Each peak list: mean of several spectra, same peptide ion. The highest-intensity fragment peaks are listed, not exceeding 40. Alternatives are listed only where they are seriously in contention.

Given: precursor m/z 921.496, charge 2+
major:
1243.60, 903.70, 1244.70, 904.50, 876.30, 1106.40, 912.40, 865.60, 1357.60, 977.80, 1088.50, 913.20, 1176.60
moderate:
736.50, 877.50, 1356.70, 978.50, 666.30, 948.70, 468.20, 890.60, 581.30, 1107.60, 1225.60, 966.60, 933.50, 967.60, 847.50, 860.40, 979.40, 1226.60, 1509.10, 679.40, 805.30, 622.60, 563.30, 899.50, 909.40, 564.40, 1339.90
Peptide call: LGTTLIHETPITTETSK
Posterior probability: 0.90
Modifications: none
Monoisotopic mass: 1840.9782 Da
Share of listed intensity explained: 57%
Bond coverage: 6 of 16
Protein match: Large ribosomal subunit protein uL16m (mrpl16, Q9Y822)
Protein's organism: Schizosaccharomyces pombe
Peak assignments:
- y11+, 1243.60
- y11+ iso1, 1244.70
- y8+, 876.30
- y10+, 1106.40
- precursor-H2O++, 912.40
- b8+, 865.60
- y9+, 977.80
- b11+, 1176.60
- b7+, 736.50
- y12+, 1356.70
- y6+, 666.30
- b5-H2O+, 468.20
- b6-H2O+, 581.30
- y10+ iso1, 1107.60
- y11-H2O+, 1225.60
- b9+, 966.60
- b8-H2O+, 847.50
- y11-H2O+ iso1, 1226.60
- y11++, 622.60

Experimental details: Source organism: Schizosaccharomyces pombe. Fragmentation was carried out by CID. Fragment masses are of low resolution, good to about 0.5 m/z.